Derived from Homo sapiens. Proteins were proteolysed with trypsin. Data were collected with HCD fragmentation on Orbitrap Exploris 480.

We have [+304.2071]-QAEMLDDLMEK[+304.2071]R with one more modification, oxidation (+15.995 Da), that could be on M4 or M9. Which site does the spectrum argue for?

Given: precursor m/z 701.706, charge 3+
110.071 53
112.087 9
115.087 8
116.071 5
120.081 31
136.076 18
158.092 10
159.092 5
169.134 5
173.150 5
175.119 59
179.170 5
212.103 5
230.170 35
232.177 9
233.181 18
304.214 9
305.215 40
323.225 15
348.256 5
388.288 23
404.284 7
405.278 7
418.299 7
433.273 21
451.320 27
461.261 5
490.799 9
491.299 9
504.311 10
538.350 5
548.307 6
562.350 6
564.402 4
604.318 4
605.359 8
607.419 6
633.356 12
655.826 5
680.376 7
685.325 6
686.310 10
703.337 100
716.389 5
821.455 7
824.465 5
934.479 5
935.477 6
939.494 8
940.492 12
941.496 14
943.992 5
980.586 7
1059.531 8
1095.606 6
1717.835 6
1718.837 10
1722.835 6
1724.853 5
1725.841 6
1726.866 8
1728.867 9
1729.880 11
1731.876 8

The site is M4, that is, [+304.2071]-QAEM[+15.9949]LDDLMEK[+304.2071]R. When tested against y5++ at 490.799, y5+ at 980.586 and y6+ at 1095.606, the placement at M4 holds and the placement at M9 does not.

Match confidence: confident
Identified fragments: 112.087: imm R-NH3; 158.092: y1-NH3+; 175.119: y1+; 304.214: y2++; 305.215: whole tag; 405.278: a1+; 433.273: b1+; 490.799: y5++; 491.299: y5++ M+1; 504.311: b2+; 548.307: y6++; 605.359: a3+; 607.419: y2+; 633.356: b3+; 680.376: precursor-CH4SO+++; 716.389: b4-CH4SO+; 980.586: y5+; 1059.531: b7-CH4SO+; 1095.606: y6+